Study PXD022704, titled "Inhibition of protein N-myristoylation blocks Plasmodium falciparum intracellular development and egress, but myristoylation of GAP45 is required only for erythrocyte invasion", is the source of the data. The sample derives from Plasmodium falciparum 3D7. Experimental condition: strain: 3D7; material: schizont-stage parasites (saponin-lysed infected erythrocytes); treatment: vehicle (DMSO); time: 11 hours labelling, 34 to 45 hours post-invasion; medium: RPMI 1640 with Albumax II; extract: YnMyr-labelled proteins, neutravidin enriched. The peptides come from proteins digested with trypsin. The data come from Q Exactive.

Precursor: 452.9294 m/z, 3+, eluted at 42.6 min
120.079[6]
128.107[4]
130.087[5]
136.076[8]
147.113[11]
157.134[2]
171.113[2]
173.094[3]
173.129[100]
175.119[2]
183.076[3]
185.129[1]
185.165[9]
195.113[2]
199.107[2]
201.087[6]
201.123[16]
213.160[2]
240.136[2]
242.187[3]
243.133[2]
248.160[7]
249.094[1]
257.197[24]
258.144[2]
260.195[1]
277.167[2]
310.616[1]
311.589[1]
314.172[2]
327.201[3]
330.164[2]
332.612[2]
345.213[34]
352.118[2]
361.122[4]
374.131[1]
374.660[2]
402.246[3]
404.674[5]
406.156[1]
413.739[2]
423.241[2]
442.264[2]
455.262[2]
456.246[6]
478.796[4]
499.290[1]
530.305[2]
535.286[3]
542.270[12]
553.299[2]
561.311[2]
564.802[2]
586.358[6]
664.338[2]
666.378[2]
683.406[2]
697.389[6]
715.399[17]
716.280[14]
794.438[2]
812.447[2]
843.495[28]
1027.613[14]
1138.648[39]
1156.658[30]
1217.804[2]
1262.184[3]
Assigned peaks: 147.113 = y1 +K; 248.160 = y2 +T; 345.213 = y3 +P; 586.358 = y5 +LQ; 715.399 = y6 +E; 843.495 = y7 +K; 478.796 = y8(2+) +L; 1027.613 = y9 +A; 1156.658 = y10 +E; 201.123 = b2 +SL; 330.164 = b3 +E; 130.087 = y1-NH3; 327.201 = y3-H2O; 455.262 = y4-H2O; 456.246 = y4-NH3; 697.389 = y6-H2O; 413.739 = y7-NH3(2+); 1138.648 = y10-H2O; 173.129 = a2; 157.134 = internal-AL-CO; 171.113 = internal-PT-CO; 173.094 = internal-EA-CO; 183.076 = internal-EA-H2O; 185.129 = internal-AL; 199.107 = internal-PT; 201.087 = internal-EA; 240.136 = internal-KE-H2O; 242.187 = internal-LK; 243.133 = internal-LE; 258.144 = internal-KE; 314.172 = internal-LEA; 442.264 = internal-EALK; 499.290 = internal-KELQ
Possible sequences: {"SLEALKELQPTK": "high, 99%"}
Mods: none; Chemical formula: C60H105N15O20; Monoisotopic mass: 1355.7660 Da; Organism: Plasmodium falciparum; Neutral mass: 1355.766 Da